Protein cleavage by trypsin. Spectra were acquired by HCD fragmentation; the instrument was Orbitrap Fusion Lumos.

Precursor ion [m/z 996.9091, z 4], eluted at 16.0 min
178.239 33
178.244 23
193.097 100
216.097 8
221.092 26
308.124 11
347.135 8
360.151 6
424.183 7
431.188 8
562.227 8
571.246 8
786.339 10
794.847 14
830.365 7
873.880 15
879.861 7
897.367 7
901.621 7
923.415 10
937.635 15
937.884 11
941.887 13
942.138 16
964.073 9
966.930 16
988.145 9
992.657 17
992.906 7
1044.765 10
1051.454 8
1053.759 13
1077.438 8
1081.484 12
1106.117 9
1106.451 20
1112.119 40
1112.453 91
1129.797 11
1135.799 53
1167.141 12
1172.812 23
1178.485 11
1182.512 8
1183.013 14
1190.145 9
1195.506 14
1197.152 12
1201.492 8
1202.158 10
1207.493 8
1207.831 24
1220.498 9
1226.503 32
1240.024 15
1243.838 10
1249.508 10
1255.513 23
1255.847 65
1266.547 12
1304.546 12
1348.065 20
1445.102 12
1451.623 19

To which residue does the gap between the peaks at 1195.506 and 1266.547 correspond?
That is a gap of 71.041, so it matches alanine (A) (residue mass 71.037).

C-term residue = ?
A = alanine.

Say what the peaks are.
571.246  y5
786.339  y7 +QS
1051.454  y9 +HQ
1195.506  y11 +GS
1266.547  y12 +A
1451.623  y14 +GQ
794.847  y15^2 +H
830.365  y16^2 +A
873.880  y17^2 +S
923.415  y18^2 +V
966.930  y19^2 +S
1081.484  y21^2 +TQ
1182.512  y23^2 +SD
1240.024  y24^2 +D
1304.546  y25^2 +E
1348.065  y26^2 +S
1445.102  y28^2 +GH
1044.765  y30^3 +NE
1112.119  y32^3 +SD
1135.799  y33^3 +A
1178.485  y34^3 +Q
1207.493  y35^3 +S
1226.503  y36^3 +G
1255.513  y37^3 +S
941.887  y37^4
221.092  b2 +GY
308.124  b3 +S
897.367  y8-NH3
1249.508  y12-NH3
347.135  b4-H2O
562.227  b6-H2O
193.097  a2
992.657  prec-NH3^4
216.097  internal-SQ
360.151  internal-SGSQ
942.138  y37^4+i
992.906  prec-NH3^4+i
1112.453  y32^3+i
1183.013  y23^2+i
1207.831  y35^3+i
1255.847  y37^3+i

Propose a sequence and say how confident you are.
* GYSGSQASDNEGHSEDSDTQSVSAHGQAGSHQQSHQESA: secure